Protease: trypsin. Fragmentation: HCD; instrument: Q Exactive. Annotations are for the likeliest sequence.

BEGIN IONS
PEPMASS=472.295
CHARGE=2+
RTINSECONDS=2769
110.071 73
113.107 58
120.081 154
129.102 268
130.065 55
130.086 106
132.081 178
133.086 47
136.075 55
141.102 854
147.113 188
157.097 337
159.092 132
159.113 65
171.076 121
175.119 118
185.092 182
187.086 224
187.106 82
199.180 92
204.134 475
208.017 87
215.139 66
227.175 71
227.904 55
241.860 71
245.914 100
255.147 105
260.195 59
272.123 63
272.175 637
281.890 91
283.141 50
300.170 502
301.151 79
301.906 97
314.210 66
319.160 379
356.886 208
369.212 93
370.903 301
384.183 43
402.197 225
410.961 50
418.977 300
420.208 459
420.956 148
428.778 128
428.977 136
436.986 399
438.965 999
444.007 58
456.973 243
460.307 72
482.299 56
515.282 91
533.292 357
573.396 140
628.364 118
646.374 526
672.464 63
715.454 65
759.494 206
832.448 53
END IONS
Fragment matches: [(147.113, "y1 +K"), (260.195, "y2 +I"), (460.307, "y4 +SL"), (573.396, "y5 +L"), (672.464, "y6 +V"), (759.494, "y7 +S"), (428.778, "y8^2 +P"), (185.092, "b2 +SP"), (272.123, "b3 +S"), (129.102, "y1-H2O"), (130.086, "y1-NH3"), (157.097, "a2")]
Suggested sequence: SPSVLSLIK
Assignment confidence: 90%
Mods: none | Calculated monoisotopic mass: 942.5750 Da | Share of listed intensity explained: 15% | Bond coverage: 7 of 8 | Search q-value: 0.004 | Measured neutral mass: 942.575 Da | Residues whose order the peaks leave open: S6-L7